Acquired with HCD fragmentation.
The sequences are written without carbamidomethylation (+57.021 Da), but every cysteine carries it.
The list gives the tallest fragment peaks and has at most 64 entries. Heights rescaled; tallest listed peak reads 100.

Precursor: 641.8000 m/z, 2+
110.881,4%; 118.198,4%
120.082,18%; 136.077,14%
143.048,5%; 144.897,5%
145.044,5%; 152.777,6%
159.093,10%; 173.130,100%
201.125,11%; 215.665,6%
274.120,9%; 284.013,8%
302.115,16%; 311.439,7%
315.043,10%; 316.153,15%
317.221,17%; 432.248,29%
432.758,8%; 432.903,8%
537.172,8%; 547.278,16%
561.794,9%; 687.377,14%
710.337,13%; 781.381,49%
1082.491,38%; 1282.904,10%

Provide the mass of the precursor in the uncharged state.
Evaluating 2 × (m/z − 1.00728) gives 1281.585 Da.

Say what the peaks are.
317.221: y3 +GIK
432.248: y4 +N(+0.98)
547.278: y5 +D
710.337: y6 +Y
781.381: y7 +A
1082.491: y9 +DW
201.125: b2 +SI
316.153: b3 +D
173.130: a2
274.120: int(DW-28)
302.115: int(DW)
136.077: Imm-Y
159.093: Imm-W

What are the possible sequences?
SIDWAYDN(+0.98)GIK, 90%

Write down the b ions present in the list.
b2 and b3.